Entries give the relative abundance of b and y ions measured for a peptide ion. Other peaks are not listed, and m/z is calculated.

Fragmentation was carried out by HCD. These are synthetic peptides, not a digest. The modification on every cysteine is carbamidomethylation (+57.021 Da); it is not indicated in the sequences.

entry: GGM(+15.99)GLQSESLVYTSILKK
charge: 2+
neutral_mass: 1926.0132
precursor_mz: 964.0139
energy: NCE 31
mz: [147.113,262.086,275.208,319.107,388.292,432.191,501.376,560.250,588.408,647.282,689.456,748.422,776.324,852.519,906.992,951.587,976.440,1064.671,1075.509,1151.703,1238.572,1280.746,1367.778,1495.837]
intensity: [17.9,26.1,41.6,56.9,42.2,72.7,15.4,24.5,39.0,4.7,46.8,4.8,10.0,100.0,9.4,48.0,4.2,21.5,13.0,53.1,3.5,36.3,82.8,36.3]
annotation: ["y1","b3","y2","b4","y3","b5","y4","b6","y5","b7","y6","y13++","b8","y7","y16++","y8","b10","y9","b11","y10","b12","y11","y12","y13"]

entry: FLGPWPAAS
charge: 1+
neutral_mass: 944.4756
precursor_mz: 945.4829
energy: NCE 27
mz: [177.087,248.124,261.160,318.181,345.177,415.234,531.256,601.313,628.309,685.330,698.366,769.403,798.414,840.440]
intensity: [0.9,0.9,0.8,2.4,100.0,3.5,9.5,44.7,18.4,32.8,6.9,15.7,2.9,19.6]
annotation: ["y2","y3","b2","b3","y4","b4","y5","b5","y6","y7","b6","b7","y8","b8"]

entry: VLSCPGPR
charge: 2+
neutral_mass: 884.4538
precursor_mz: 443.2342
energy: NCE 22
mz: [175.119,213.160,213.627,272.172,293.642,300.192,329.193,337.158,393.700,426.246,460.222,586.277,614.297,673.309,786.393]
intensity: [0.5,33.6,0.3,1.0,1.9,3.9,1.0,5.6,7.6,25.6,2.0,8.3,0.3,100.0,10.3]
annotation: ["y1","b2","y4++","y2","y5++","b3","y3","y6++","y7++","y4","b4","y5","b6","y6","y7"]

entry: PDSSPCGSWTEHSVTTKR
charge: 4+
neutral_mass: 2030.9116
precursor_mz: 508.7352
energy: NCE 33
mz: [175.119,213.087,300.119,387.151,404.262,414.738,479.259,484.204,505.309,529.783,549.263,604.378,622.823,666.339,691.410,694.849,774.865,828.469,1058.559]
intensity: [42.1,17.7,11.5,82.4,7.1,34.7,27.9,22.9,24.0,60.1,14.6,18.4,68.3,36.4,60.1,100.0,17.0,36.7,11.8]
annotation: ["y1","b2","b3","b4","y3","y7++","y8++","b5","y4","y9++","y14+++","y5","y10++","y11++","y6","y12++","y13++","y7","y9"]